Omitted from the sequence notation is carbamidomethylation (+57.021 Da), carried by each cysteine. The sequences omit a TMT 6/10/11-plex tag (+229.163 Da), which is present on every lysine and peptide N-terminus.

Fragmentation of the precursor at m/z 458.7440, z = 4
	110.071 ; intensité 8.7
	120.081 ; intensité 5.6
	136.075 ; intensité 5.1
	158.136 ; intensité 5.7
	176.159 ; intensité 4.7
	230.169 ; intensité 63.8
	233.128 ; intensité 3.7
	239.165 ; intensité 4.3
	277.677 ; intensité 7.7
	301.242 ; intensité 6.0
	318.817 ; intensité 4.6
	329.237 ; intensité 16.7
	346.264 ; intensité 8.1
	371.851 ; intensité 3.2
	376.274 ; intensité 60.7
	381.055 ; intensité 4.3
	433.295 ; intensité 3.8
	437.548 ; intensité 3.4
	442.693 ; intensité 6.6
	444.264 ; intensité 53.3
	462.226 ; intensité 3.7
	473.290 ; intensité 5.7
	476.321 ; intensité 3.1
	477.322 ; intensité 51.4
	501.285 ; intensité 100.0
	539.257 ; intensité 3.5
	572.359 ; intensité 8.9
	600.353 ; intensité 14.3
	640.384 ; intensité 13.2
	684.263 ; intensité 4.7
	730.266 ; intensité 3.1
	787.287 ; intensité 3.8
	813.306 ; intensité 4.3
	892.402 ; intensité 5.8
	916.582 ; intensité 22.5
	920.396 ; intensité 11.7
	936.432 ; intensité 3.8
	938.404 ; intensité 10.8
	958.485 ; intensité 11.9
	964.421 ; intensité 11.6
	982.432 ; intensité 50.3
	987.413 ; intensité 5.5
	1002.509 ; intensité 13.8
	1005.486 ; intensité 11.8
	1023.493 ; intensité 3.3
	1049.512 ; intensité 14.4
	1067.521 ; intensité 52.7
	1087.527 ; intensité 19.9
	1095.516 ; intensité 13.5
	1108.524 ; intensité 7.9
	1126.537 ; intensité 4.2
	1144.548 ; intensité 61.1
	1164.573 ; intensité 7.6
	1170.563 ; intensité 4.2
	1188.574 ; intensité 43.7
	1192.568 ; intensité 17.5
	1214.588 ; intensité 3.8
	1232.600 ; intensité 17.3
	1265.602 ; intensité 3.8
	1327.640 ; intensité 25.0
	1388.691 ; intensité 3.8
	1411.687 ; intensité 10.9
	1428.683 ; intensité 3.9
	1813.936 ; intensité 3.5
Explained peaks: 376.274 [y1 +K], 477.322 [y2 +T], 239.165 [y2^2], 640.384 [y3 +Y], 1232.600 [y8], 1388.691 [y10 +GV], 329.237 [b1 +V], 444.264 [b2 +D], 501.285 [b3 +G], 600.353 [b4 +V], 982.432 [b7 +TE(+37.95)N], 1095.516 [b8 +L], 1192.568 [b9 +P], 1214.588 [y8-H2O], 964.421 [b7-H2O], 301.242 [a1], 473.290 [a3], 572.359 [a4], 1067.521 [a8], 1164.573 [a9], 136.075 [immonium Y], 230.169 [tag ion]
Leading candidate: VDGVTENLPYTK + a calcium ion in place of two protons (+37.947 Da) (site open)
Certainty: 0.90
Protein match: Uncharacterized protein (NEMVEDRAFT_v1g203270, A7RWN6) | Position in protein: 559-570

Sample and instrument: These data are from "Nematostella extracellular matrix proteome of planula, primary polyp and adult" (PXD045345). The sample was taken from Nematostella vectensis. The sample: material: decellularized mesoglea (extracellular matrix). The protease used was trypsin. The instrument in this experiment was Q Exactive.